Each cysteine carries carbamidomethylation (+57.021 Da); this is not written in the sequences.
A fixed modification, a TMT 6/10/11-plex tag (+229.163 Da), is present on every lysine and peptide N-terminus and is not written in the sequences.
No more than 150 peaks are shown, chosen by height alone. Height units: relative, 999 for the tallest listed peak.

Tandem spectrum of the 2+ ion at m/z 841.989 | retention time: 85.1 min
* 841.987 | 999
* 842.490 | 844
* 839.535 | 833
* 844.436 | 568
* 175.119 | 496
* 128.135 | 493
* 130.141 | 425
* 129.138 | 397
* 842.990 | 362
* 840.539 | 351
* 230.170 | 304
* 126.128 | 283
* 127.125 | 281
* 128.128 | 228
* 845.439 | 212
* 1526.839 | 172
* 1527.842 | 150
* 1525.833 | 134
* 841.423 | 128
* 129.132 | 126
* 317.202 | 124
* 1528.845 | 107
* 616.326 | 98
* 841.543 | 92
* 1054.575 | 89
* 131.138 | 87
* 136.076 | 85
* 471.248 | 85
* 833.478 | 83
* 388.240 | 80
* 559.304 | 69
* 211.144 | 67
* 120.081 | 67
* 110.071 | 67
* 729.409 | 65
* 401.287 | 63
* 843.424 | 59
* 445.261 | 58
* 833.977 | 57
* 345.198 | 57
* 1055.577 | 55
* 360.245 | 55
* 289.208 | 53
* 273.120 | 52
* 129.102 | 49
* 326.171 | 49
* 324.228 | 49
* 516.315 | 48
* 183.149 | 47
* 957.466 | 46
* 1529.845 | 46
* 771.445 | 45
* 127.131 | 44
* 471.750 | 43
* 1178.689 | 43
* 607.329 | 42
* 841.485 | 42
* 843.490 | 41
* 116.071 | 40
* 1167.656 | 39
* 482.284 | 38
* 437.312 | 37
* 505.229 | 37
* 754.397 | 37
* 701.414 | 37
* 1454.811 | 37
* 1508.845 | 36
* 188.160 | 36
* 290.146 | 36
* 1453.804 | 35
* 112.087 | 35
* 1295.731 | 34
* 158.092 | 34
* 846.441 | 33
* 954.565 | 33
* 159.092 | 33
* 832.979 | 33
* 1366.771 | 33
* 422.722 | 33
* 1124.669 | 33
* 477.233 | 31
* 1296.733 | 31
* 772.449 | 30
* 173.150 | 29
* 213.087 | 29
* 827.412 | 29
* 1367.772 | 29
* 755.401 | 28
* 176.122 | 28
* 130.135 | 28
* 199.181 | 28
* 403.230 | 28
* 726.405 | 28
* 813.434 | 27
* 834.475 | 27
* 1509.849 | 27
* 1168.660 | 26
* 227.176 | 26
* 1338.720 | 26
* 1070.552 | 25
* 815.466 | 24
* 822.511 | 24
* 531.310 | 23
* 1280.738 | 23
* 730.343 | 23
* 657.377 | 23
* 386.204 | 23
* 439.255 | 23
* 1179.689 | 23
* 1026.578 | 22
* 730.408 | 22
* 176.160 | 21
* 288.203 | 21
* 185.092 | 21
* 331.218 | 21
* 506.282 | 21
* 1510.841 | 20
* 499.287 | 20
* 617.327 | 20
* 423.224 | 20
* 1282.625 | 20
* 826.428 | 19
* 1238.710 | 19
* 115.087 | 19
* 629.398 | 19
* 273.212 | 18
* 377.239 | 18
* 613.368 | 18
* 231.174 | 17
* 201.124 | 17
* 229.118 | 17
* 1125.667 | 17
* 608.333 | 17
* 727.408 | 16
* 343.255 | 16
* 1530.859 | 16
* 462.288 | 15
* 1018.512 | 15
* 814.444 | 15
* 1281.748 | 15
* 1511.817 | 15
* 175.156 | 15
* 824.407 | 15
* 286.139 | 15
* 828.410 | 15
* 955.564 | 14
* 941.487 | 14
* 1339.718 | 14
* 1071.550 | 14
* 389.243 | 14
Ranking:
- SAGNGIDPLILIDR	firm
Chemical formula: C71[13C]4H128N19[15N]O23 | Matched intensity: 80% | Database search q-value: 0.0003 | Organism: Synechococcus sp. | Order not fixed by the main ion series: none
Fragment matches: 175.12 [y1] | 290.15 [y2] | 403.23 [y3] | 516.32 [y4] | 629.40 [y5] | 839.54 [y7] | 954.57 [y8] | 1124.67 [y10] | 1238.71 [y11] | 1295.73 [y12] | 1366.77 [y13] | 317.20 [b1] | 388.24 [b2] | 445.26 [b3] | 559.30 [b4] | 616.33 [b5] | 729.41 [b6] | 844.44 [b7] | 941.49 [b8] | 1054.58 [b9] | 1167.66 [b10] | 1280.74 [b11] | 1508.85 [b13] | 158.09 [y1-NH3] | 273.12 [y2-NH3] | 386.20 [y3-NH3] | 499.29 [y4-NH3] | 822.51 [y7-NH3] | 826.43 [b7-H2O] | 827.41 [b7-NH3] | 289.21 [a1] | 360.25 [a2] | 531.31 [a4] | 701.41 [a6] | 1026.58 [a9] | 832.98 [prec-H2O++] | 833.48 [prec-NH3++] | 841.99 [prec++] | 183.15 [int PL-CO] | 185.09 [int DP-CO] | 199.18 [int LI-CO] | 201.12 [int ID-CO] | 211.14 [int PL] | 213.09 [int DP] | 227.18 [int LI] | 229.12 [int ID] | 286.14 [int GID] | 324.23 [int PLI] | 326.17 [int IDP] | 437.31 [int PLIL] | 439.26 [int IDPL] | 112.09 [imm. R-NH3] | 230.17 [intact tag] | 126.13 [tag reporter] | 127.13 [tag reporter] | 127.13 [tag reporter] | 128.13 [tag reporter] | 128.14 [tag reporter] | 129.13 [tag reporter] | 129.14 [tag reporter] | 130.14 [tag reporter] | 130.14 [tag reporter] | 131.14 [tag reporter] | 176.12 [y1 13C] | 231.17 [intact tag 13C] | 389.24 [b2 13C] | 617.33 [b5 13C] | 730.41 [b6 13C] | 828.41 [b7-NH3 13C] | 833.98 [prec-NH3++ 13C] | 834.48 [prec-NH3++ 13C2] | 840.54 [y7 13C] | 841.54 [y7 13C2] | 842.49 [prec++ 13C] | 842.99 [prec++ 13C2] | 843.49 [prec++ 13C3] | 845.44 [b7 13C] | 846.44 [b7 13C2] | 955.56 [y8 13C] | 1055.58 [b9 13C] | 1125.67 [y10 13C] | 1168.66 [b10 13C] | 1281.75 [b11 13C] | 1296.73 [y12 13C] | 1367.77 [y13 13C] | 1509.85 [b13 13C] | 1510.84 [b13 13C2]

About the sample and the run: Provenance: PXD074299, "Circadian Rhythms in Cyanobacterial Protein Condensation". Sample source (organism): Synechococcus elongatus PCC 7942 = FACHB-805. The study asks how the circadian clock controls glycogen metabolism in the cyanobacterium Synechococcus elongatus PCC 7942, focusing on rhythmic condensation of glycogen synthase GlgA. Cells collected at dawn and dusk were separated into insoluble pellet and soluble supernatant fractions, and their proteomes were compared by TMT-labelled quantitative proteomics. Recorded for this sample: strain: PCC 7942; time: dawn; extract: insoluble pellet fraction. enzyme=trypsin. Instrument: Orbitrap Fusion Lumos; fragmentation: HCD.